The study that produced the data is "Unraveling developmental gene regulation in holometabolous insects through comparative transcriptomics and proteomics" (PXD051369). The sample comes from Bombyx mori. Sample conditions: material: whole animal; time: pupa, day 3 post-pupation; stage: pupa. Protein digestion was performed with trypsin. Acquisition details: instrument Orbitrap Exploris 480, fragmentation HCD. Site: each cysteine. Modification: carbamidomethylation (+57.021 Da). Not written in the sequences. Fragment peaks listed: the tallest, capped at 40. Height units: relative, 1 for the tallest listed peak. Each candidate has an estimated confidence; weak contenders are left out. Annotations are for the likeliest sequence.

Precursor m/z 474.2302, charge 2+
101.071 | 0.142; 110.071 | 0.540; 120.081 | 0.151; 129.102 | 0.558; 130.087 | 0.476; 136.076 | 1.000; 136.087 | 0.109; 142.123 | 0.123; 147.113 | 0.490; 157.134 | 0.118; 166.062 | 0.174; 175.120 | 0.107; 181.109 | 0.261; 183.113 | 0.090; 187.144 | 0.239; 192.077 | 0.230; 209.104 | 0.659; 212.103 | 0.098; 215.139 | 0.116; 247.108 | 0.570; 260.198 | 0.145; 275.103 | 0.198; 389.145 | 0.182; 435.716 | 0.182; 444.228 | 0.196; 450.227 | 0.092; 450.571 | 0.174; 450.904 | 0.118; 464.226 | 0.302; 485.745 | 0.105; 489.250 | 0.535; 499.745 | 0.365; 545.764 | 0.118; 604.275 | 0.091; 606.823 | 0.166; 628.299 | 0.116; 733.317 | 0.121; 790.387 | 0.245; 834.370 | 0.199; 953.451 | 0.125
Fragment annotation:
  147.113 y_1
  489.250 y_4
  604.275 y_5
  733.317 y_6
  834.370 y_7
  215.139 b_2
  129.102 y_1-H2O
  130.087 y_1-NH3
  187.144 a_2
Proposed sequence: LTEDPNMK - confident
Modified residues: none | Formula: C39H66N10O15S | Calculated monoisotopic mass: 946.4430 Da | Precursor error: +3.0 ppm | Cleavages seen: 5 of 7